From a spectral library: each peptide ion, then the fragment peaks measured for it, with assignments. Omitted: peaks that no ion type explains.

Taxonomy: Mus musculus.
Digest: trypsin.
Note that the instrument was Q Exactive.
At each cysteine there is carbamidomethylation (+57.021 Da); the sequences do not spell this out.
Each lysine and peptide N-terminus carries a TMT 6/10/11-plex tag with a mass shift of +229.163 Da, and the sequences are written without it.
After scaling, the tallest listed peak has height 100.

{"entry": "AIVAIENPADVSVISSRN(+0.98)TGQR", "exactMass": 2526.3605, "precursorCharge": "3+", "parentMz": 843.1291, "msms": [[175.1191, 32, "y1"], [230.1706, 69, "tag ion"], [273.2124, 9, "a1"], [284.1250, 16, "internal PAD"], [301.2077, 23, "b1"], [386.2983, 10, "a2"], [414.2913, 38, "b2"], [461.2472, 100, "y4"], [513.3601, 19, "b3"], [558.2639, 5, "y5-H2O"], [576.2779, 16, "y5"], [584.3977, 24, "b4"], [652.8499, 30, "y12^2+"], [697.4741, 17, "b5"], [794.4131, 6, "y15^2+"], [826.5323, 21, "b6"], [851.4378, 10, "y16^2+"], [940.5647, 30, "b7"], [1008.0092, 12, "y19^2+"], [1034.0720, 65, "b18^2+"], [1057.5435, 16, "y20^2+"], [1114.0927, 11, "y21^2+"], [1177.1183, 4, "b21^2+"], [1177.6228, 9, "b21^2+ M+1"], [1223.6754, 8, "b10"]]}
Match confidence: very strong, 98%